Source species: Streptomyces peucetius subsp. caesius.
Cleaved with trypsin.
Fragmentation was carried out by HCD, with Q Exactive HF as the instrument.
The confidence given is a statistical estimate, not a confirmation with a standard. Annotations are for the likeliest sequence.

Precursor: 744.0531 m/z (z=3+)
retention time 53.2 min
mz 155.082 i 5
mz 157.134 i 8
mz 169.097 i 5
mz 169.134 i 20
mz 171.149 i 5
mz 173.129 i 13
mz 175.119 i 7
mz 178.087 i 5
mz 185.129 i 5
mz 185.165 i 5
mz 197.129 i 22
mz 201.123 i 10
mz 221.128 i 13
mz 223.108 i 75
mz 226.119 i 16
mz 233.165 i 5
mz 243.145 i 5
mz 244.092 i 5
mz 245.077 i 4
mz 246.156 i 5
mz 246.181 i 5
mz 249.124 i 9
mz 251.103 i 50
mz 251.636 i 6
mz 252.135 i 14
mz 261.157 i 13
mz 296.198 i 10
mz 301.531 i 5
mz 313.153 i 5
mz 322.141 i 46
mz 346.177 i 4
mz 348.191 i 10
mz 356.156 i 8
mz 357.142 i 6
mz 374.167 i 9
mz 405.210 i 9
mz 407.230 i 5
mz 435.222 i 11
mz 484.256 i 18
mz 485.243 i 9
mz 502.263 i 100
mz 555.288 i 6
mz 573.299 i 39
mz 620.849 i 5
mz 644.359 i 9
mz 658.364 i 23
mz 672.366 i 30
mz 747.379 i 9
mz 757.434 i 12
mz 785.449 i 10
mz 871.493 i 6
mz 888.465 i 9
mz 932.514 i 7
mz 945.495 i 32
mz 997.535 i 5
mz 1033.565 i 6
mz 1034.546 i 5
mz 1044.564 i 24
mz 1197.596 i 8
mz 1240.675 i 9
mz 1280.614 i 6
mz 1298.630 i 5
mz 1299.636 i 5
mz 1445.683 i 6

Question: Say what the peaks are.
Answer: y2 +NK at 261.16; y3 +S at 348.19; y4 +G at 405.21; y5 +P at 502.26; y5 2+ at 251.64; y6 +A at 573.30; y7 +V at 672.37; y8 +I at 785.45; y9 +F at 932.51; y10 +T at 1033.57; b2 +SY at 251.10; b3 +A at 322.14; b4 +L at 435.22; b10 at 1197.60; b11 +T at 1298.63; b12 +F at 1445.68; y2-H2O at 243.15; y5-H2O at 484.26; y5-NH3 at 485.24; y6-H2O at 555.29; b11-H2O at 1280.61; a2 at 223.11; a4 at 407.23; int(PG) at 155.08; int(AL-CO) at 157.13; int(AP) at 169.10; int(AL) at 185.13; int(TF-CO) at 221.13; int(APG) at 226.12; int(EN) at 244.09; int(DE) at 245.08; int(TF) at 249.12; int(APGS) at 313.15; int(PGSN) at 356.16; b11 iso1 at 1299.64

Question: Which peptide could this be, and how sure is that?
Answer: SYALLDENKYTFIVAPGSNK
Estimated probability: 0.99
Other candidates: none close

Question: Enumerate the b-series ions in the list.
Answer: b2, b3, b4, b10, b11 and b12.

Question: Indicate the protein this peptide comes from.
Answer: Large ribosomal subunit protein uL23 (rplW, A0ABY6IDU2), residues 27 to 46.

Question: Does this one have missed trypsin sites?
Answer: 1: after K9.